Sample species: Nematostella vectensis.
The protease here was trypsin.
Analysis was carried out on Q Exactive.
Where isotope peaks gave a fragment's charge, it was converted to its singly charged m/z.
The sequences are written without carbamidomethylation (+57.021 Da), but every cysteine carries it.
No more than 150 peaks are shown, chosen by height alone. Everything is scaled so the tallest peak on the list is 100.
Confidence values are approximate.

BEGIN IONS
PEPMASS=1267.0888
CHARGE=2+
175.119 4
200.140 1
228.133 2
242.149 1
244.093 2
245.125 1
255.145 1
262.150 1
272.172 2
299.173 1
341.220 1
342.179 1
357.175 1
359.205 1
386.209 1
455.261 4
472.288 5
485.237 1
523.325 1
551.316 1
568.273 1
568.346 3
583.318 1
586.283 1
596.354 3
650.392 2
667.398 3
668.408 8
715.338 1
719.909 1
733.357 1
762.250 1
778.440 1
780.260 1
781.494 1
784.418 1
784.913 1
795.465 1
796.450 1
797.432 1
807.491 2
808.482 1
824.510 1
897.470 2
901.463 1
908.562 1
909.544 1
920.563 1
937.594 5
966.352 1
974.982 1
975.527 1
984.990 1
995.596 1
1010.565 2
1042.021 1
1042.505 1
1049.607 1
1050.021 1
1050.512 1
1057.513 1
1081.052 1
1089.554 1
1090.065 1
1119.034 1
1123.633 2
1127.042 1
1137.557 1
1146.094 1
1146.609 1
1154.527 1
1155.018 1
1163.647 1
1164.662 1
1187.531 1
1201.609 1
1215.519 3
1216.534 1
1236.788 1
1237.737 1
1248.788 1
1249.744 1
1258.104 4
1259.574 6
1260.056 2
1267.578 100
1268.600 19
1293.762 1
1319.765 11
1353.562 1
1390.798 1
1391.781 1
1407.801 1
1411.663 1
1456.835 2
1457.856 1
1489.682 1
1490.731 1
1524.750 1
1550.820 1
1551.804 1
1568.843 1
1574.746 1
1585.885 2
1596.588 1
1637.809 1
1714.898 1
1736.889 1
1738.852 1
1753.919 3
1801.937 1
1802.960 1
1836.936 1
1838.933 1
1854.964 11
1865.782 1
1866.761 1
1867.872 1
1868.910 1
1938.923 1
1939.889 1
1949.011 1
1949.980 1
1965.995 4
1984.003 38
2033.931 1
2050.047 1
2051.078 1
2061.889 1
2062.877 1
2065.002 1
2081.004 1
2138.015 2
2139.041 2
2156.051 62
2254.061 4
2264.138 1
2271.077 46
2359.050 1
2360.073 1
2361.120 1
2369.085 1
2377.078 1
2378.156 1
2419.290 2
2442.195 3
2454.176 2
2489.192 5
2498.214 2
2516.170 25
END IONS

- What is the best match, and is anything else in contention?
  FDDGDETWCNLNEIRPVPLSR, probability 99%

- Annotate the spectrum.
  {"175.119": "y1", "262.150": "y2", "472.288": "y4", "668.408": "y6", "824.510": "y7", "937.594": "y8", "1293.762": "y11", "1407.801": "y12", "784.418": "y13^2+", "1753.919": "y14", "1854.964": "y15", "1984.003": "y16", "1050.021": "y17^2+", "2156.051": "y18", "2271.077": "y19", "966.352": "b8", "1596.588": "b13", "1865.782": "b15", "2061.889": "b17", "2359.050": "b20", "245.125": "y2-17", "455.261": "y4-17", "650.392": "y6-18", "807.491": "y7-17", "920.563": "y8-17", "1049.607": "y9-17", "1163.647": "y10-17", "1550.820": "y13-17", "1736.889": "y14-17", "1965.995": "y16-18", "2081.004": "y17-18", "1127.042": "y19-18^2+", "2369.085": "y20-17", "762.250": "b7-18", "200.140": "int(NL-28)", "228.133": "int(NL)", "244.093": "int(NE)", "342.179": "int(NLN)", "357.175": "int(LNE)", "784.913": "y13^2+ isotope", "2062.877": "b17 isotope", "2360.073": "b20 isotope"}

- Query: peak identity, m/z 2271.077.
  At m/z 2271.077: y19, corresponding to the last 19 residues (DGDETWCNLNEIRPVPLSR), charge 1+.

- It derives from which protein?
  Tudor domain-containing protein (NEMVEDRAFT_v1g248415, A7T0X8), residues 271 to 291.

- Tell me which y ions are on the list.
  y1, y2, y4, y6, y7, y8, y11, y12, y13, y14, y15, y16, y17, y18 and y19.